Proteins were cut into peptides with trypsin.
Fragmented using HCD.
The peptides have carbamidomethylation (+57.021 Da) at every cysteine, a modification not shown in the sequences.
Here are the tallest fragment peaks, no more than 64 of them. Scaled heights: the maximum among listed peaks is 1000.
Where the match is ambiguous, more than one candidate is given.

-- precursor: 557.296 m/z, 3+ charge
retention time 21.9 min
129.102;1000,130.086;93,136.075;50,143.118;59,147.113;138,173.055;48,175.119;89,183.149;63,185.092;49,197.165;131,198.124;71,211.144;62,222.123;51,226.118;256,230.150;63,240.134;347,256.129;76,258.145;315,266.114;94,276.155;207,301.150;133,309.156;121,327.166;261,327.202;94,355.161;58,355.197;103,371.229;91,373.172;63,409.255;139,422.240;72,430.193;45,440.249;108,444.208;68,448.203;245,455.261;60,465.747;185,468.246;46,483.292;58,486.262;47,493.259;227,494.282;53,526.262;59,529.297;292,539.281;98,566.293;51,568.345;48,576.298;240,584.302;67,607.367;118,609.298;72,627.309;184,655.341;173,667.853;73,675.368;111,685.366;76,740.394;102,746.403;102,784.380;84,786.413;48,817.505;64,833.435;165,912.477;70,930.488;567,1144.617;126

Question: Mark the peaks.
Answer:
147.113  y1 +K
276.155  y2 +E
448.203  y4 +GD
576.298  y5 +K
675.368  y6 +V
746.403  y7 +A
833.435  y8 +S
930.488  y9 +P
465.747  y9++
1144.617  y11 +TL
685.366  y13++ +PQ
173.055  b1 +[Carbamyl]-E
301.150  b2 +K
526.262  b4 +PQ
627.309  b5 +T
740.394  b6 +L
129.102  y1-H2O
130.086  y1-NH3
258.145  y2-H2O
373.172  y3-H2O
430.193  y4-H2O
912.477  y9-H2O
609.298  b5-H2O
539.281  b10-NH3++
183.149  internal-LP-CO
185.092  internal-PS
198.124  internal-PQ-CO
211.144  internal-LP
226.118  internal-PQ
256.129  internal-PSA
309.156  internal-PQT-H2O
327.166  internal-PQT
355.197  internal-PSAV
440.249  internal-PQTL
455.261  internal-KPQT
483.292  internal-PSAVK

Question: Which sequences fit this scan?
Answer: [Carbamyl]-EKPQTLPSAVKGDEK
Estimated confidence: confident, 99%

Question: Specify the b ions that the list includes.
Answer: b1, b2, b4, b5 and b6.